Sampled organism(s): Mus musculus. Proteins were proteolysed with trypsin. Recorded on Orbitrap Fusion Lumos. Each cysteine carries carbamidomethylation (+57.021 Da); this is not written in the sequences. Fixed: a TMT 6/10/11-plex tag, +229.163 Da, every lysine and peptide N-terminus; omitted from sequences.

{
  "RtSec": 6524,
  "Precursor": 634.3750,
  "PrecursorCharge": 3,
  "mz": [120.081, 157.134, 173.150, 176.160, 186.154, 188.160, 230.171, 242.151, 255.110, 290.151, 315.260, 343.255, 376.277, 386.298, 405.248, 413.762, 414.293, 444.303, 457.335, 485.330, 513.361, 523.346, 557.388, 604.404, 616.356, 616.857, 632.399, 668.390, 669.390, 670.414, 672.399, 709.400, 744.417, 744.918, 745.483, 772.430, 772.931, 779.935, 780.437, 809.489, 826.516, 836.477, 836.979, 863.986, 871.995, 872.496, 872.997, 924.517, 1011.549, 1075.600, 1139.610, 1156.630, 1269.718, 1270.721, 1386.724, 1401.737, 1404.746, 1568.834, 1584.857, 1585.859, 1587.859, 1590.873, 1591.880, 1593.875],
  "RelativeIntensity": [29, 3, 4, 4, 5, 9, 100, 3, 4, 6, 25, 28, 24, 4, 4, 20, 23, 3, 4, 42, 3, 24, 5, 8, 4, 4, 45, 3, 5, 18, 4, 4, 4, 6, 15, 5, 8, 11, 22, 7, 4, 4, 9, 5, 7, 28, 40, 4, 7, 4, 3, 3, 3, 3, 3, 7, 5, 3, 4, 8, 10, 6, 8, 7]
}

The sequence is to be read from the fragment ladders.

Precursor record: m/z 634.3750 | charge 3+ | neutral mass 1900.103 Da.

From the C-terminus, the y series, with water plus one proton (19.018) as its origin:
y1 376.277: +357.259 = K(+229.16)
y2 523.346: +147.069 = F
y3 670.414: +147.068 = F
y4 826.516: +156.102 = R
y? 1156.630: +330.114 = an unresolved gap
y? 1269.718: +113.088 = L/I
The whole peptide (MH+) lies 631.39 above the last y ion, matching an unresolved gap

b ladder from the N-terminus, baseline proton = 1.007:
b1 343.255: +342.248 = L/I with the terminal +229.16
b2 414.293: +71.038 = A
b3 485.330: +71.037 = A
b4 632.399: +147.069 = F
b5 745.483: +113.084 = L/I
b? 1075.600: +330.117 = an unresolved gap

These singly charged ions give only part of the sequence: LAAFL{330.117}RFFK. L is written for L/I.

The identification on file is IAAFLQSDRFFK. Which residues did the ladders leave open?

330.117 = QSD (calculated 330.118)
The whole peptide comes to 1900.098 Da, against 1900.103 measured.

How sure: 99%
Peak identities:
376.277  y1
523.346  y2
670.414  y3
826.516  y4
413.762  y4²⁺
1156.630  y7
1269.718  y8
744.417  y10²⁺
779.935  y11²⁺
343.255  b1
414.293  b2
485.330  b3
632.399  b4
745.483  b5
1075.600  b8
616.356  b9²⁺
809.489  y4-NH3
405.248  y4-NH3²⁺
924.517  y5-NH3
1011.549  y6-NH3
1139.610  y7-NH3
315.260  a1
386.298  a2
457.335  a3
604.404  a4
242.151  internal LQ
290.151  internal AAF
120.081  imm(F)
230.171  intact tag
616.857  b9²⁺ 13C
744.918  y10²⁺ 13C
1270.721  y8 13C